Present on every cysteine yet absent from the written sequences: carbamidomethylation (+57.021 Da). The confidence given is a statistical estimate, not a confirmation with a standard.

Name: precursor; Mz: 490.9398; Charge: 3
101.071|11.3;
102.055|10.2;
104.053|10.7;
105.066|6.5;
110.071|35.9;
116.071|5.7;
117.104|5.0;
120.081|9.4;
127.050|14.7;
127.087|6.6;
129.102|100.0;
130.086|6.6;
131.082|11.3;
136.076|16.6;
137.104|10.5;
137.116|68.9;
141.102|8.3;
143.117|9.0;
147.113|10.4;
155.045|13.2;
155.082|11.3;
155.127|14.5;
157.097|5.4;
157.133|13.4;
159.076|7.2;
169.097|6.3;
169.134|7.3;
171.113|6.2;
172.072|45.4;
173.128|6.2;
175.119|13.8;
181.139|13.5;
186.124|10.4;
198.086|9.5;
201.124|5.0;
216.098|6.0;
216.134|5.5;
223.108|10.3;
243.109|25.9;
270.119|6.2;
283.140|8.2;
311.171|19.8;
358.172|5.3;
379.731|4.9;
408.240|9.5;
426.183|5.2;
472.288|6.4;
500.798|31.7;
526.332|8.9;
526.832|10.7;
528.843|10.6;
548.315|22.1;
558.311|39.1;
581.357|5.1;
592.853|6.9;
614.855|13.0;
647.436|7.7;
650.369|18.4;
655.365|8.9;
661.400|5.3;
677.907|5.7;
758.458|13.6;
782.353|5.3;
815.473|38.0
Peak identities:
  155.045 b2-NH3
  172.072 b2
  175.119 y1
  243.109 b3
  358.172 internal DGKG
  379.731 y7^2
  408.240 y8^2
  472.288 y9^2
  500.798 y10^2
  548.315 y5
  558.311 y11^2
  614.855 y12^2
  650.369 y13^2
  661.400 y6
  758.458 y7
  815.473 y8
Matches:
1. GNAIDGKGPIGSKTR | 99%
Modifications: none
Molecular formula: C61H107N21O21
Error: +1.7 ppm
Bond coverage: 10 of 14
Organism: Homo sapiens
Precursor neutral mass: 1469.798 Da
Stretches of unproven order: G1-N2, G11-T14

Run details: The sample derives from Homo sapiens. The spectra were recorded with HCD fragmentation.